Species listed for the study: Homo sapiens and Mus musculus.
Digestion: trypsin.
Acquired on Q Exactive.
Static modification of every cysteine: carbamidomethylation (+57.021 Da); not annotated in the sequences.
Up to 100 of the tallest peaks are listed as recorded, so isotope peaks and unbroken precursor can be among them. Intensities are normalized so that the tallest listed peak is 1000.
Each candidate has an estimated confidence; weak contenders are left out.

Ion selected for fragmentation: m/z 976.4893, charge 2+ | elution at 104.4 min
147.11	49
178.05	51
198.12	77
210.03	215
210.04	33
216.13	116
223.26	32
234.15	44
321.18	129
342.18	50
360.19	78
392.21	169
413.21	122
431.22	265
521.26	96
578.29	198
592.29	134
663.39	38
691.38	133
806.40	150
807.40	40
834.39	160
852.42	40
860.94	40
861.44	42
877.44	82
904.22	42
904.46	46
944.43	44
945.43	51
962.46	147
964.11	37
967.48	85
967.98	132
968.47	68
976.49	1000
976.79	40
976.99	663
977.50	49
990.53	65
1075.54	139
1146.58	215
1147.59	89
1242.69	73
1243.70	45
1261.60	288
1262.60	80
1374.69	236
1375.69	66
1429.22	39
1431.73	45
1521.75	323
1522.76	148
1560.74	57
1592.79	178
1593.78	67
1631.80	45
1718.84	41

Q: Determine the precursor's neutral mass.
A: 1950.964 Da, from (m/z − 1.00728) × 2.

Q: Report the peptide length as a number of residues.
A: 19 amino acid residues.

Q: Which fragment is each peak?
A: [(976.49, "prec++"), (976.99, "prec++ isotope"), (1521.75, "y14+"), (1261.60, "y12+"), (431.22, "b5+"), (1374.69, "y13+"), (1146.58, "y11+"), (578.29, "b6+"), (1592.79, "y15+"), (392.21, "y4+"), (834.39, "y8+"), (806.40, "b8+"), (1522.76, "y14+ isotope"), (962.46, "y9+"), (1075.54, "y10+"), (592.29, "y6+"), (691.38, "b7+"), (967.98, "prec-NH3++"), (321.18, "y3+"), (413.21, "b5-H2O+"), (216.13, "y2-H2O+"), (521.26, "y5+"), (1147.59, "y11+ isotope"), (967.48, "prec-H2O++"), (877.44, "b9+"), (1262.60, "y12+ isotope"), (360.19, "b4+"), (1593.78, "y15+ isotope"), (1375.69, "y13+ isotope"), (990.53, "b10+"), (1560.74, "b15+"), (945.43, "y9-NH3+"), (342.18, "b4-H2O+"), (147.11, "y1+"), (977.50, "prec++ 2nd isotope"), (904.46, "y17++"), (1431.73, "b14+"), (1631.80, "b16+"), (234.15, "y2+"), (944.43, "y9-H2O+"), (1718.84, "b17+"), (852.42, "y16-NH3++"), (807.40, "b8+ isotope"), (860.94, "y16++"), (663.39, "a7+")]

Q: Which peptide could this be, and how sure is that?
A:
#1 SGSKAFLDALQNQAEASSK, very strong, 99%

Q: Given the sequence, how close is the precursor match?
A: The error is -0.3 ppm relative to the theoretical m/z of 976.4896.

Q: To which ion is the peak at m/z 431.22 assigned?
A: The peak at m/z 431.22 comes from b5+, that is, the first 5 residues (SGSKA), charge 1+.